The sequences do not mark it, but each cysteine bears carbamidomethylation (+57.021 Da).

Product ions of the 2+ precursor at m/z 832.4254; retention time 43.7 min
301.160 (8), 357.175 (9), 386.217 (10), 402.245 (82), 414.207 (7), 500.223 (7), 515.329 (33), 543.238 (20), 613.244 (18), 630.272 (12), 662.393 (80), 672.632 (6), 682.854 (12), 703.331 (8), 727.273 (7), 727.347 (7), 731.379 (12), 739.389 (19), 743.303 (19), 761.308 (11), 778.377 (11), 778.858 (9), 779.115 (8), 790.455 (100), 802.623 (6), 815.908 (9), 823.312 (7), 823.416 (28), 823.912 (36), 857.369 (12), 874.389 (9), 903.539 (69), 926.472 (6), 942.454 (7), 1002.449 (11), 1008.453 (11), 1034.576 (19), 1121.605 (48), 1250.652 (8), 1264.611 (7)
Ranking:
1. GELNESMLQFIGGLR [very strong, 99%]
Molecular formula: C72H118N20O23S; Monoisotopic mass: 1662.8399 Da; Matched intensity: 81%; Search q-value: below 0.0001; Order not shown by the fragments: G1-E2, G12-R15
Labelled peaks: y4 at 402.245, y5 at 515.329, y6 at 662.393, y7 at 790.455, y8 at 903.539, y9 at 1034.576, y10 at 1121.605, y11 at 1250.652, y12 2+ at 682.854, y13 2+ at 739.389, b5 at 543.238, b6 at 630.272, b7 at 761.308, b8 at 874.389, b9 at 1002.449, b6-NH3 at 613.244, b7-H2O at 743.303, b8-NH3 at 857.369, parent-H2O 2+ at 823.416, parent-NH3 2+ at 823.912, internal-ELN at 357.175

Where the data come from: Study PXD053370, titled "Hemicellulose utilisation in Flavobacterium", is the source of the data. Sample source (organism): Flavobacterium sp. F52. Recorded for this sample: material: whole cells; medium: minimal A medium with glucose. Cleavage enzyme: trypsin. For these measurements the instrument was Orbitrap Fusion.